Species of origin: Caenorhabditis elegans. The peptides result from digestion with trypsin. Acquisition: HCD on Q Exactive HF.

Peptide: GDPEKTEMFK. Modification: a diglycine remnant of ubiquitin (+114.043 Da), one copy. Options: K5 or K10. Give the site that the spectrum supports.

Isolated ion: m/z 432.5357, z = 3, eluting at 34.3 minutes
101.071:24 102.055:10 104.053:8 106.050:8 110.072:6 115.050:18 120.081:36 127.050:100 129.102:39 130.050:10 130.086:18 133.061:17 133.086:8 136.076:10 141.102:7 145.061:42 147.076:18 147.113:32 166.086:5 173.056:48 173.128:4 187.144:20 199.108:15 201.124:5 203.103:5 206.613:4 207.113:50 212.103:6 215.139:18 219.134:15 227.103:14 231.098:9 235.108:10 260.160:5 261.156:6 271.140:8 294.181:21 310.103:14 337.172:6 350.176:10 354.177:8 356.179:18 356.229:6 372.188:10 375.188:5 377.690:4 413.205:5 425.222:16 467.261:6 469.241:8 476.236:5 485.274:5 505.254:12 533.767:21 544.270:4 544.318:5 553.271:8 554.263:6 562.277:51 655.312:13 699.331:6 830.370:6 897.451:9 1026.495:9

y1 at 147.113, y2 at 294.181 and y3 at 425.222 will fit K5 but will not fit K10. The modification lies on K5, hence GDPEK(gg)TEMFK.

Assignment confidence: secure, 99%
Assignments: Imm-E (102.055); Imm-M (104.053); Imm-F (120.081); y1-H2O (129.102); y1-NH3 (130.086); a2 (145.061); y1 (147.113); b2 (173.056); y2 (294.181); y8 3+ (375.188); y3 (425.222); int. PEK(gg) (469.241); y8-H2O 2+ (553.271); y4 (554.263); y8 2+ (562.277); y5 (655.312); int. PEK(gg)TE (699.331); int. PEK(gg)TEM (830.370); y6 (897.451); y7 (1026.495)